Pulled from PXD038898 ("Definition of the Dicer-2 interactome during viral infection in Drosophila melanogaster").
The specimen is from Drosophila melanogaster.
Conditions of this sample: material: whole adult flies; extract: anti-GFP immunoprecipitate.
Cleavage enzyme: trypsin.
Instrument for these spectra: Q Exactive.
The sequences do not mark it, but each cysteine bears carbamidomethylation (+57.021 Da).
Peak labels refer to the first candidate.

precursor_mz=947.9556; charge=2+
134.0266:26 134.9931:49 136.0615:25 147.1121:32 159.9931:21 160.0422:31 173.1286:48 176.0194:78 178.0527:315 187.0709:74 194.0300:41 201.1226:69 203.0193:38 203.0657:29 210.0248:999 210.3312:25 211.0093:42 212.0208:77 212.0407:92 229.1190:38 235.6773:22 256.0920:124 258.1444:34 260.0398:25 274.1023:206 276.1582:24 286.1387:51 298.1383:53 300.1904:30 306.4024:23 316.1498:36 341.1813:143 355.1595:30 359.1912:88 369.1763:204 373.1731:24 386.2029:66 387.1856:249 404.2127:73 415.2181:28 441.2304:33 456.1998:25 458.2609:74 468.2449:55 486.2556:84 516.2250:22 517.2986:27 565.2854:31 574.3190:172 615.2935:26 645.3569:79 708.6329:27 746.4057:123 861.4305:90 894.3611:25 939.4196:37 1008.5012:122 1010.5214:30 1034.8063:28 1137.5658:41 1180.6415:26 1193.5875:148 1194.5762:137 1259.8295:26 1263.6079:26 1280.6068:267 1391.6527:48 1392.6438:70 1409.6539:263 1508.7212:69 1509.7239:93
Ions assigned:
- y(1)+ +K, 147.1121
- y(2)+ +E, 276.1582
- y(3)+ +Q, 404.2127
- y(4)+ +I, 517.2986
- y(5)+ +G, 574.3190
- y(6)+ +A, 645.3569
- y(7)+ +T, 746.4057
- y(8)+ +D, 861.4305
- y(9)+ +F, 1008.5012
- y(11)+ +GQ, 1193.5875
- y(12)+ +S, 1280.6068
- y(13)+ +E, 1409.6539
- y(14)+ +V, 1508.7212
- b(2)+ +AD, 187.0709
- b(3)+ +S, 274.1023
- b(4)+ +L, 387.1856
- b(5)+ +V, 486.2556
- b(6)+ +E, 615.2935
- y(2)-H2O+, 258.1444
- y(3)-H2O+, 386.2029
- y(13)-H2O+, 1391.6527
- y(13)-NH3+, 1392.6438
- b(3)-H2O+, 256.0920
- b(4)-H2O+, 369.1763
- b(5)-H2O+, 468.2449
- a(4)+, 359.1912
- a(5)+, 458.2609
- int SL-CO, 173.1286
- int SL, 201.1226
- int DS, 203.0657
- int VE, 229.1190
- int DSL-H2O, 298.1383
- int SLV, 300.1904
- int DSL, 316.1498
- int VESG, 373.1731
- int DSLV, 415.2181
- y(14)+ isotope, 1509.7239
Proposed peptides:
#1 ADSLVESGQFDTAGIQEK (0.99)
Calculated mass: 1893.8956 Da
Matched intensity: 56%
Bond coverage: 15 of 17
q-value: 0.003
Source protein: Spectrin alpha chain (alpha-Spec, P13395)
Taxon: Drosophila melanogaster
Termini: one end was not made by the enzyme
Order not shown by the fragments: A1-D2, G8-Q9